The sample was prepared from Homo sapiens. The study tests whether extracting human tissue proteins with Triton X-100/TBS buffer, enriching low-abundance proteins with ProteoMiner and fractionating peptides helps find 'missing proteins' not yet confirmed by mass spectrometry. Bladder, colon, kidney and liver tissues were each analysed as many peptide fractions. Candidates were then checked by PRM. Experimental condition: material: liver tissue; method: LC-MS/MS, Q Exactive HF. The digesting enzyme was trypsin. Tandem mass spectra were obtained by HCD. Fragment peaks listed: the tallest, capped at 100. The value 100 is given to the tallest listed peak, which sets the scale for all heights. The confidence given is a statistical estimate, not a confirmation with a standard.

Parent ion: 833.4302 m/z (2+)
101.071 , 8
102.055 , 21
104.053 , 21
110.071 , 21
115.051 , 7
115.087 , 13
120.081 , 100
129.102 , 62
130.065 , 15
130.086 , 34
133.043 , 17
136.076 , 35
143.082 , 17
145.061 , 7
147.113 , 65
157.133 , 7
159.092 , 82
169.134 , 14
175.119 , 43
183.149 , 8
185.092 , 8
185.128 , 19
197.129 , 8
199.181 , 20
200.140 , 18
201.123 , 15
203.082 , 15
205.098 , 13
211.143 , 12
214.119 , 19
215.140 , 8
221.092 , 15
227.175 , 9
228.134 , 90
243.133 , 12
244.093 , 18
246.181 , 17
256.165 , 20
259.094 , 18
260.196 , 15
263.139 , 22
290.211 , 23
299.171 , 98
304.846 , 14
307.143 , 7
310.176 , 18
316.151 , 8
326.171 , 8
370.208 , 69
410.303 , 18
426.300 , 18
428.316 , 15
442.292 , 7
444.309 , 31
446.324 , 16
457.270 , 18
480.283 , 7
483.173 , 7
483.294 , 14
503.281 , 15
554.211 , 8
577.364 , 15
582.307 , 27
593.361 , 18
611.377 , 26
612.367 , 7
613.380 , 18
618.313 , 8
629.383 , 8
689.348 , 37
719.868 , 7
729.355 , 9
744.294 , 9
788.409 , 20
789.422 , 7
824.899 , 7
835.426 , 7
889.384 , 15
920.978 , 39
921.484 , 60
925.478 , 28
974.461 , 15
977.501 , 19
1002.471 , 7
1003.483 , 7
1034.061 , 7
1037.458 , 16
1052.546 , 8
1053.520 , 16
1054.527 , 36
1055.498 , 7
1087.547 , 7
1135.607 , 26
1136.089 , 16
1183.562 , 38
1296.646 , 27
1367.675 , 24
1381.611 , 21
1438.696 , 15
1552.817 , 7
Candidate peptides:
* (+43.01)-ALAALEEHVADENLK, firm, 99%
Modified residues: carbamylation on the N-terminus
Monoisotopic mass: 1664.8370 Da
Mass error: +5.3 ppm
Matched intensity: 39%
Cleavages seen: 13 of 14
Organism: Homo sapiens
Neutral mass: 1664.846 Da
Residues whose order the peaks leave open: E12-N13
Identified fragments: 102.06 [E immonium], 110.07 [H immonium], 115.05 [b1], 129.10 [y1-H2O], 130.09 [y1-NH3], 147.11 [y1], 200.14 [a2], 228.13 [b2], 256.17 [internal-LAA], 260.20 [y2], 299.17 [b3], 370.21 [b4], 483.29 [b5], 503.28 [y4], 618.31 [y5], 689.35 [y6], 719.87 [y13^2+], 788.41 [y7], 824.90 [parent-NH3^2+], 925.48 [y8], 977.50 [b9], 1054.53 [y9], 1183.56 [y10], 1296.65 [y11], 1367.68 [y12], 1438.70 [y13]